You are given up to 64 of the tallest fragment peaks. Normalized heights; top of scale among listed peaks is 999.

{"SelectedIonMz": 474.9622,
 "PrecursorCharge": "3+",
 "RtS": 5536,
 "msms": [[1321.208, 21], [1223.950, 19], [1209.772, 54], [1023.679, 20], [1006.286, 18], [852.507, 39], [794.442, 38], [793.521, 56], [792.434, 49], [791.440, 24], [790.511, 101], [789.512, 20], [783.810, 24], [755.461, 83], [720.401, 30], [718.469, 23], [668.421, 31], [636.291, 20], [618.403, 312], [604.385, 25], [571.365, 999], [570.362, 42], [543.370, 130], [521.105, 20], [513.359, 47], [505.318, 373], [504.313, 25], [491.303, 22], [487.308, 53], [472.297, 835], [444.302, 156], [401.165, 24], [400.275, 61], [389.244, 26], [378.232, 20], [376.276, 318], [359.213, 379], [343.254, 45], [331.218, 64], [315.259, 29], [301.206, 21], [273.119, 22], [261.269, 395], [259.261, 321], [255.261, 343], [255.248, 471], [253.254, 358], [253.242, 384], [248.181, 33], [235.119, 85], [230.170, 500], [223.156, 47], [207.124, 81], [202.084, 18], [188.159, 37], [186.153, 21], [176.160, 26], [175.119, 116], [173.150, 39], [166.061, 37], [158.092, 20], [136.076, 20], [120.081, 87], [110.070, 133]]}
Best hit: (tmt)-EIVPHIEK(tmt) (confidence 99%)
Modifications: a TMT 6/10/11-plex tag on the N-terminus and a TMT 6/10/11-plex tag on K8; Calculated monoisotopic mass: 1421.8648 Da; Explained intensity: 55%; Bonds covered: 7 of 7; Organism: Mytilus galloprovincialis; Order not fixed by the main ion series: none
Fragment annotation: 110.070 imm. H | 207.124 PH-CO internal | 230.170 tag ion | 235.119 PH internal | 331.218 a1 | 359.213 b1 | 376.276 y1 | 378.232 y4(2+) | 444.302 a2 | 472.297 b2 | 487.308 y2-H2O | 505.318 y2 | 543.370 a3 | 571.365 b3 | 618.403 y3 | 668.421 b4 | 755.461 y4 | 852.507 y5

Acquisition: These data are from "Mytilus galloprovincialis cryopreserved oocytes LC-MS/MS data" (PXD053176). The biological source of the sample is Mytilus galloprovincialis. The study tests how two cryoprotectants, dimethyl sulfoxide and ethylene glycol, affect Mediterranean mussel oocytes, either alone with flash freezing or followed by monitored slow freezing, against seawater controls. Oocytes from four females were split into five treatments. The 20 samples were TMT-labelled and pooled, so each run holds a mix of conditions. Conditions of this sample: material: oocytes; multiplexed conditions: seawater control, DMSO 1.5 M, ethylene glycol 1.5 M, each cryoprotectant with flash freezing or monitored slow freezing; fraction: 4. Digestion: trypsin. Data were collected on LTQ Orbitrap Elite.